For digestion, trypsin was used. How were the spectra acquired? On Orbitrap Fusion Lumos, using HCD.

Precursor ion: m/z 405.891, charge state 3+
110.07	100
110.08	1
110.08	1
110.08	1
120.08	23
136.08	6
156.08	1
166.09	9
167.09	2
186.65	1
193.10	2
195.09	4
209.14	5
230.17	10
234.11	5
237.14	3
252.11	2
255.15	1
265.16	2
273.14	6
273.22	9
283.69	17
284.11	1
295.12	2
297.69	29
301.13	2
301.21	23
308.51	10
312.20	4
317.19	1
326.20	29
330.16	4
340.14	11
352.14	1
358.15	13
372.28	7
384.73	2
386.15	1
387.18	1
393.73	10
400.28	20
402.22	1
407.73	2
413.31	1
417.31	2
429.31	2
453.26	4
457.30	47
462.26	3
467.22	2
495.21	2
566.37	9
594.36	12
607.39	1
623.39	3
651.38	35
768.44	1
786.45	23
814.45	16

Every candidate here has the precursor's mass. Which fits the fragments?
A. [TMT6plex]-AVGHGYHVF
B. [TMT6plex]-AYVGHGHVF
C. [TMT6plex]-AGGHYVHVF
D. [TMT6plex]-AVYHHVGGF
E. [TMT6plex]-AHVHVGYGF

A.

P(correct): 99%
Explained peaks:
m/z 110.07: immonium H
m/z 120.08: immonium F
m/z 136.08: immonium Y
m/z 166.09: y1
m/z 167.09: int(GH-CO)
m/z 195.09: int(GH)
m/z 209.14: int(HV-CO)
m/z 230.17: tag ion
m/z 237.14: int(HV)
m/z 252.11: int(GHG)
m/z 265.16: y2
m/z 273.14: int(YH-CO)
m/z 273.22: a1
m/z 297.69: b4^2+
m/z 301.13: int(YH)
m/z 301.21: b1
m/z 317.19: b5-H2O^2+
m/z 326.20: b5^2+
m/z 358.15: int(HGY)
m/z 372.28: a2
m/z 400.28: b2
m/z 402.22: y3
m/z 407.73: b6^2+
m/z 429.31: a3
m/z 457.30: b3
m/z 495.21: int(HGYH)
m/z 566.37: a4
m/z 594.36: b4
m/z 623.39: a5
m/z 651.38: b5
m/z 786.45: a6
m/z 814.45: b6